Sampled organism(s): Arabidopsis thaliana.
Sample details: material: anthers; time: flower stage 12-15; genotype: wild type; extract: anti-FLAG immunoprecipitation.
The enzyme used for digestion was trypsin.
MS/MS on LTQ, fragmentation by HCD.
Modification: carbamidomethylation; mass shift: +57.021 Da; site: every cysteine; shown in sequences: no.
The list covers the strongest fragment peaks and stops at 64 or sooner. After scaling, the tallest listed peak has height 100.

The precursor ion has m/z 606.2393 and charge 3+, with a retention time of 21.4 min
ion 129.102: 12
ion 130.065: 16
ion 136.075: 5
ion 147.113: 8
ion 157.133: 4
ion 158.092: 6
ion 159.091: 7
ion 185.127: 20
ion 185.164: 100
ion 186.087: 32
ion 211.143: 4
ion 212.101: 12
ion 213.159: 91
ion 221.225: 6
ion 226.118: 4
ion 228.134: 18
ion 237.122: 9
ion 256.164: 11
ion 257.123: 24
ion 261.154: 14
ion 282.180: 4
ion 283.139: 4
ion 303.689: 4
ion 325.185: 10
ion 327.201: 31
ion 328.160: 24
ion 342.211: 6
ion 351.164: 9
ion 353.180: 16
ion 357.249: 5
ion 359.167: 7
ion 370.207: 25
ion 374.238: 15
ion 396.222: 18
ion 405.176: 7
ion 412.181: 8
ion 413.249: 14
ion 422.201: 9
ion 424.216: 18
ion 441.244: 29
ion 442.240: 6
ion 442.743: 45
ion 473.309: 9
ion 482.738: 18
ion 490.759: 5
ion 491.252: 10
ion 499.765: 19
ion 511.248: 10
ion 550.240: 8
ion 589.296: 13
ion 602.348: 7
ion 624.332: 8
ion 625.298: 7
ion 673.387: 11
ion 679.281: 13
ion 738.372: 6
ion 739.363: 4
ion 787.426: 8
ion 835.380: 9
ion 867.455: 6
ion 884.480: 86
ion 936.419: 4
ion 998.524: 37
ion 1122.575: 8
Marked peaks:
ion	m/z
y5	679.281
y7	835.380
y4	550.240
W immonium	159.091
y1-NH3	158.092
y8	936.419
Possible peptides: {"TDCCTGWTGVECTNR": "strong"}
Modified residues: only the fixed ones; Error: -0.8 ppm; Matched intensity: 5%; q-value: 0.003; Order not fixed by the main ion series: T1-W7, G9-V10, C12-R15